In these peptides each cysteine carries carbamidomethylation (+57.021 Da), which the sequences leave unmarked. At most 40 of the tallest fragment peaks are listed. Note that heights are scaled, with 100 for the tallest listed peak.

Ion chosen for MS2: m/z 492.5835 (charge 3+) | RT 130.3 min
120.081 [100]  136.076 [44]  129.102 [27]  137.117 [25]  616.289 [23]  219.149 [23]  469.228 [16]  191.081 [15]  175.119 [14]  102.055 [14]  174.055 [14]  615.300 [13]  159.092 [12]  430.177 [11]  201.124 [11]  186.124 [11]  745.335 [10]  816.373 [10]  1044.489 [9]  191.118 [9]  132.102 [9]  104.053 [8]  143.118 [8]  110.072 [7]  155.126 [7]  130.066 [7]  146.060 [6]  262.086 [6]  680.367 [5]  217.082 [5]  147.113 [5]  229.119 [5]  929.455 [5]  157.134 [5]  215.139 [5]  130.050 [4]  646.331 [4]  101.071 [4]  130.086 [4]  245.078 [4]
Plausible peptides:
1. FVGKDLAEFYMR (high, 99%)
Bonds covered: 8 of 11
Source protein: Trafficking protein particle complex subunit 10 (TRAPPC10, P48553)
Protein positions: 480-491
Observed mass: 1474.729 Da
Order not shown by the fragments: F1-V2, G3-K4, Y10-M11
Fragment annotation: imm F at 120.081, imm Y at 136.076, y4 at 616.289, a2 at 219.149, y3 at 469.228, y1 at 175.119, imm E at 102.055, y10^2 at 615.300, int(DL-CO) at 201.124, int(GK) at 186.124, y5 at 745.335, y6 at 816.373, y8 at 1044.489, imm M at 104.053, int(DL) at 229.119, y7 at 929.455

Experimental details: The sample originates from Homo sapiens. Experimental condition: material: FFPE prostate tissue; extract: whole cell protein extract; method: super-SILAC spike-in, SAX fractionation, Q Exactive. Protease for the digest: trypsin. Fragmented by HCD.